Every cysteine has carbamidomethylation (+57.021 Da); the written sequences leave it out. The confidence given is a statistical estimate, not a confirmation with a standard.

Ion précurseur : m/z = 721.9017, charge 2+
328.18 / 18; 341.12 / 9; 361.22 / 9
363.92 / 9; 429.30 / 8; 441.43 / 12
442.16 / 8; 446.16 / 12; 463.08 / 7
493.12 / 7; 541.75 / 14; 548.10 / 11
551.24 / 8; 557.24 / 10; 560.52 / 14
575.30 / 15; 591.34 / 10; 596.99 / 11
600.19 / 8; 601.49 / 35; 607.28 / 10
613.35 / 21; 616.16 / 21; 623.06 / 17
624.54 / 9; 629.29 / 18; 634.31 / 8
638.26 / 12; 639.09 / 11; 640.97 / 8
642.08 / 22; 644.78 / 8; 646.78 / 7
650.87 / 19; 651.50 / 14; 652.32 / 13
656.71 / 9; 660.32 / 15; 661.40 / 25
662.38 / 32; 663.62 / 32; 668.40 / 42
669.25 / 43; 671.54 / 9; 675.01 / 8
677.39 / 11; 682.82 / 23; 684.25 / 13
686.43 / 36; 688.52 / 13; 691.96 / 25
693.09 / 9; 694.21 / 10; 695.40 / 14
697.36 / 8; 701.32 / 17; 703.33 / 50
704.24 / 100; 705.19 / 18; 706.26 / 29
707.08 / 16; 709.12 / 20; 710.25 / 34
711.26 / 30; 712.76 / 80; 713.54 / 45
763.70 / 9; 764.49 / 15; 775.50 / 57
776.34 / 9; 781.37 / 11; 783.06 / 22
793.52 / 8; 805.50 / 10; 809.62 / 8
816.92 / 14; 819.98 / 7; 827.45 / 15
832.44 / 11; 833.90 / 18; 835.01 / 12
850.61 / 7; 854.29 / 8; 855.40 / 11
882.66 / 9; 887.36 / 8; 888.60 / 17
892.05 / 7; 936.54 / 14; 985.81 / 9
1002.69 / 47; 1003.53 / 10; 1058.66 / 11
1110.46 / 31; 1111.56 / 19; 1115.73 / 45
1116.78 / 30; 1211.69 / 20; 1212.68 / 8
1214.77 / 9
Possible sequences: {"NNVINILSEITGR": 0.99}
Mods: none | Calculated mass: 1441.7889 Da | Share of listed intensity explained: 27% | Source protein: ATP-dependent Clp protease proteolytic subunit (KP509_32G040700, A0A8T2QSP6) | Residues whose order the peaks leave open: E9-T11, G12-R13
Assigned peaks: b3 = 328.18; y4-NH3 = 429.30; b4 = 441.43; y5 = 575.30; y6 = 662.38; b6 = 668.40; precursor-H2O++ = 712.76; b7-NH3 = 764.49; y7 = 775.50; y7 isotope = 776.34; b8-H2O = 850.61; y8 = 888.60; y9 = 1002.69; y9 isotope = 1003.53; y10 = 1115.73; y10 isotope = 1116.78; b11 = 1211.69; b11 isotope = 1212.68; y11 = 1214.77

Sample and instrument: The sample was taken from Ceratopteris richardii. Recorded for this sample: run type: fraction series; material: frond extract; extract: native extract, size exclusion chromatography. Proteolysis: trypsin. Instrument for these spectra: Orbitrap Fusion. The fragment scans are low resolution (about ±0.5 m/z).